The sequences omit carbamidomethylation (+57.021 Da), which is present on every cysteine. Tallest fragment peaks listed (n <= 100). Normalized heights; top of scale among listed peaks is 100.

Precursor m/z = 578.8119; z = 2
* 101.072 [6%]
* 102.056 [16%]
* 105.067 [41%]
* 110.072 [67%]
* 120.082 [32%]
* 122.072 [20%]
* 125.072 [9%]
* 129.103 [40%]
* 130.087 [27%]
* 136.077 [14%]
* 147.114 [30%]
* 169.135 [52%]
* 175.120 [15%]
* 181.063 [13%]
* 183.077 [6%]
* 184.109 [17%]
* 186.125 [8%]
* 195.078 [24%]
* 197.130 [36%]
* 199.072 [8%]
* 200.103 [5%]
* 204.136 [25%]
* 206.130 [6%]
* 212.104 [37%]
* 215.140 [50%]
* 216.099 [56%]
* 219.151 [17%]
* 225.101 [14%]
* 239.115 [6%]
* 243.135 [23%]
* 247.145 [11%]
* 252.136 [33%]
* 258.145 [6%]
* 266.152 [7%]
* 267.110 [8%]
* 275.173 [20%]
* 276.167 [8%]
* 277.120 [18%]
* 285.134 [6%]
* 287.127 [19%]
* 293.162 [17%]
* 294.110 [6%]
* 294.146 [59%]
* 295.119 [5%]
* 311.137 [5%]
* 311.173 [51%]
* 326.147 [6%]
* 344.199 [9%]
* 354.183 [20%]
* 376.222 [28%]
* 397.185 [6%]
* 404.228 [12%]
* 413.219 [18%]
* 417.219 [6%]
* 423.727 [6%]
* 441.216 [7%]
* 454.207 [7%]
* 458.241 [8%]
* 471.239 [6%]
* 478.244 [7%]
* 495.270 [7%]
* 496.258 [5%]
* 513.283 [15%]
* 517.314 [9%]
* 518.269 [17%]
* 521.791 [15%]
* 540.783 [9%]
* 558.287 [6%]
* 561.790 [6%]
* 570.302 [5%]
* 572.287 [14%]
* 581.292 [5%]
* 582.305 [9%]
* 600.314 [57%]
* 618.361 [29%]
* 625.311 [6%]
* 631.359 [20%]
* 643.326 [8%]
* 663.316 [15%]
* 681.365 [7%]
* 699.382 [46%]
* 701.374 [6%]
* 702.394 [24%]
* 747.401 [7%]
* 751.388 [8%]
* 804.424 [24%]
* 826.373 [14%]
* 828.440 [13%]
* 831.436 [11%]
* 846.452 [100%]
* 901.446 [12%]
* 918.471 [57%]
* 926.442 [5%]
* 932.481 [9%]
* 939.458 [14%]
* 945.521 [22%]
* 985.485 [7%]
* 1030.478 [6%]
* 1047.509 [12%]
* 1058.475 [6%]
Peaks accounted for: 110.072 H immonium | 120.082 F immonium | 129.103 y_1-18 | 130.087 y_1-17 | 147.114 y_1 | 169.135 int PV-28 | 184.109 a_2 | 186.125 y_2-18 | 195.078 b_2-17 | 197.130 int PV | 204.136 y_2 | 212.104 b_2 | 219.151 int VF-28 | 225.101 int SH | 239.115 int HT | 247.145 int VF | 258.145 y_3-17 | 275.173 y_3 | 293.162 b_3-18 | 294.146 b_3-17 | 311.173 b_3 | 326.147 int SHT | 344.199 int PVF | 376.222 y_4 | 397.185 int SHTA | 423.727 y_8(2+) | 441.216 b_4-17 | 458.241 b_4 | 471.239 int FVSH | 495.270 y_5-18 | 496.258 y_5-17 | 513.283 y_5 | 521.791 y_10(2+) | 570.302 parent-17(2+) | 582.305 y_6-18 | 600.314 y_6 | 681.365 y_7-18 | 699.382 y_7 | 828.440 y_8-18 | 846.452 y_8 | 945.521 y_9
Peptide call: NPVFVSHTAGK (confidence 0.99)
Modifications: none
Formula: C52H81N15O15
Calculated monoisotopic mass: 1155.6037 Da
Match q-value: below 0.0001
Protein match: Small ribosomal subunit protein uS7 (RPS5, Q5AG43)
Residues: 66-76
Species: Candida albicans
Neutral mass: 1155.609 Da
Order not shown by the fragments: none

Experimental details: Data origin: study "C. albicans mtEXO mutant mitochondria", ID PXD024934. The sample comes from Candida albicans. The sample: material: isolated mitochondria; extract: FASP trypsin digest. Digestion of the proteins employed trypsin. Fragment spectra were generated by HCD and measured on LTQ Orbitrap Elite.